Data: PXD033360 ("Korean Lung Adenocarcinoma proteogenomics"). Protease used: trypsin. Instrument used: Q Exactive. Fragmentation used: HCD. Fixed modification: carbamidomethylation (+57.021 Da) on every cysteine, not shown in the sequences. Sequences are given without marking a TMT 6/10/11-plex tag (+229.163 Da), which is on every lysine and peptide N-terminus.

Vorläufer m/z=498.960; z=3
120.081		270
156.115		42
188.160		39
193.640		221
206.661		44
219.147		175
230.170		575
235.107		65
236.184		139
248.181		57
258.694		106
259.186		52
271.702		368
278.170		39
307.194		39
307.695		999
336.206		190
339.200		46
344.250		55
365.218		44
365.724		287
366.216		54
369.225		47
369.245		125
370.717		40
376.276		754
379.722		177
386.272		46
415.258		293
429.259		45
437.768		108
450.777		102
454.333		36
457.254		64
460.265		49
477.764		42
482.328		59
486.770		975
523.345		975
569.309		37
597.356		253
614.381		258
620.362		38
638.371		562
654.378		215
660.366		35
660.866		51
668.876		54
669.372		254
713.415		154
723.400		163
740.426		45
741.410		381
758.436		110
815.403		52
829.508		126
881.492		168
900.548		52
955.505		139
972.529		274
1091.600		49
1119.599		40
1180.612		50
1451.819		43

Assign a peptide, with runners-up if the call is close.
1) RLDGSVDFK - 0.99

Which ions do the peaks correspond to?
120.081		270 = Imm-F
156.115		42 = ?
188.160		39 = ?
193.640		221 = b1(2+)
206.661		44 = ?
219.147		175 = ?
230.170		575 = tag ion
235.107		65 = ?
236.184		139 = ?
248.181		57 = ?
258.694		106 = ?
259.186		52 = ?
271.702		368 = ?
278.170		39 = ?
307.194		39 = ?
307.695		999 = b3(2+)
336.206		190 = b4(2+)
339.200		46 = ?
344.250		55 = ?
365.218		44 = ?
365.724		287 = ?
366.216		54 = ?
369.225		47 = y4(2+)
369.245		125 = ?
370.717		40 = b5-H2O(2+)
376.276		754 = y1
379.722		177 = b5(2+)
386.272		46 = b1
415.258		293 = ?
429.259		45 = b6(2+)
437.768		108 = ?
450.777		102 = ?
454.333		36 = ?
457.254		64 = ?
460.265		49 = ?
477.764		42 = b7-H2O(2+)
482.328		59 = b2-NH3
486.770		975 = b7(2+)
523.345		975 = y2
569.309		37 = ?
597.356		253 = b3-NH3
614.381		258 = b3
620.362		38 = y3-H2O
638.371		562 = y3
654.378		215 = b4-NH3
660.366		35 = ?
660.866		51 = ?
668.876		54 = ?
669.372		254 = ?
713.415		154 = ?
723.400		163 = ?
740.426		45 = b5-H2O
741.410		381 = b5-NH3
758.436		110 = b5
815.403		52 = ?
829.508		126 = ?
881.492		168 = y6
900.548		52 = ?
955.505		139 = b7-NH3
972.529		274 = b7
1091.600		49 = y8-H2O
1119.599		40 = b8
1180.612		50 = ?
1451.819		43 = ?

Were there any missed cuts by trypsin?
1: after R1.